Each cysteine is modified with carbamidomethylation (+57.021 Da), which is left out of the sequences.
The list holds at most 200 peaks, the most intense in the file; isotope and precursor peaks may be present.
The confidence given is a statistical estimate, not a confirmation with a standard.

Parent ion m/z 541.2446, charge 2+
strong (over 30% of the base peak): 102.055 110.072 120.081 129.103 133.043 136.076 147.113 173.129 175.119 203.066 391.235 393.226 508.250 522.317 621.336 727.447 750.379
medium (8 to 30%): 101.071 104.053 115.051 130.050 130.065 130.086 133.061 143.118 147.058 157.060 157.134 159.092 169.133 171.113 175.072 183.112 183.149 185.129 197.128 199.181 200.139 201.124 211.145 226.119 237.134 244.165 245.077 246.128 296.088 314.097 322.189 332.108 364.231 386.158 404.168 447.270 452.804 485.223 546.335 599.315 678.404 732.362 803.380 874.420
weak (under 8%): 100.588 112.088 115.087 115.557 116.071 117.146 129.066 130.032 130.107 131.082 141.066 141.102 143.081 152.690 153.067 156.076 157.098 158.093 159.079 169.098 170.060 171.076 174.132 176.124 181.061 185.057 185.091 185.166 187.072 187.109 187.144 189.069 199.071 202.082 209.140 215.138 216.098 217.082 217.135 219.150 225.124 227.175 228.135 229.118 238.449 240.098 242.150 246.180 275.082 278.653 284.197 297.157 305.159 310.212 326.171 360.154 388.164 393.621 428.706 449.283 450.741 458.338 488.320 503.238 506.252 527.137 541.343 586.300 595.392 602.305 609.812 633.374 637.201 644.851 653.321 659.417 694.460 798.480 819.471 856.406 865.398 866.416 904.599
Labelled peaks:
- y(1) +R, 175.119
- y(2) +F, 322.189
- y(3) +A, 393.226
- y(4) +D, 508.250
- y(5) +L, 621.336
- y(6) +E, 750.379
- y(7) +D, 865.398
- b(1) +(+42.01)-S, 130.050
- b(2) +S, 217.082
- b(3) +D, 332.108
- y(1)-NH3, 158.093
- y(2)-NH3, 305.159
- y(6)-H2O, 732.362
- b(2)-H2O, 199.071
- b(3)-H2O, 314.097
- a(1), 102.055
- immonium R-NH3, 112.088
- immonium F, 120.081
- y(1) iso1, 176.124
Candidates, best first:
#1 (+42.01)-SSDELDAFR - 99%
Chemical formula: C45H68N12O19 | Protein match: Uncharacterized protein (Tb09.211.4100, Q38D98) | Organism: Trypanosoma brucei | Precursor neutral mass: 1080.475 Da

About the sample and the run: The sample under study is from Trypanosoma brucei. Recorded for this sample: material: cells; time: bloodstream form. Digest: trypsin. The instrument in this experiment was Q Exactive. Charge deconvolution was applied to those fragments whose charge was readable.